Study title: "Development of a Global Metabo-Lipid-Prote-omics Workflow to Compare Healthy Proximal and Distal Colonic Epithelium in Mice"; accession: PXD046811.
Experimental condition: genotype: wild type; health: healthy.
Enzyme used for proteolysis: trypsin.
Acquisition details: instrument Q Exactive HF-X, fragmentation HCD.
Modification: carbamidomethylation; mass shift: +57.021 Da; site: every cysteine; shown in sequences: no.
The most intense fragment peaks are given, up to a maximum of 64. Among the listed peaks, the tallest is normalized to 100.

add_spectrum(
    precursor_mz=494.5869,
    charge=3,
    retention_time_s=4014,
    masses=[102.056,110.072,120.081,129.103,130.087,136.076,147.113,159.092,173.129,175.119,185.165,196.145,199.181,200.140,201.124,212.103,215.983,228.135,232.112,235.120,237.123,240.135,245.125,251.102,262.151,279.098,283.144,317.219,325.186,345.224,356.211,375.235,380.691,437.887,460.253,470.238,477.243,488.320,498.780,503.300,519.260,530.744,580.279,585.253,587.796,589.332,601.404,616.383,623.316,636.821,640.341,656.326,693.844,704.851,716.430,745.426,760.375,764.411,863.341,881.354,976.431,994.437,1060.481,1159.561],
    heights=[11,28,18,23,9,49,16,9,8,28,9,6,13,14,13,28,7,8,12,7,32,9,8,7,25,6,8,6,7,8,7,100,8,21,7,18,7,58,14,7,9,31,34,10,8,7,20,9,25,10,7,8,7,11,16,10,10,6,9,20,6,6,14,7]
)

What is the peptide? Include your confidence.
EKEESYDLILSR (confident, 99%)

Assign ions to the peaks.
102.056 is a1 | 136.076 is Y immonium | 175.119 is y1 | 240.135 is b2-H2O | 245.125 is y2-NH3 | 262.151 is y2 | 375.235 is y3 | 488.320 is y4 | 585.253 is b5-H2O | 601.404 is y5 | 716.430 is y6 | 863.341 is b7-H2O | 881.354 is b7 | 976.431 is b8-H2O | 994.437 is b8
Looks chimeric with: KRPEEVELWGLK, charge 3, m/z 495.28; its peaks: 147.113 is y1 | 317.219 is y3 | 503.300 is y4 | 616.383 is y5 | 640.341 is b5 | 745.426 is y6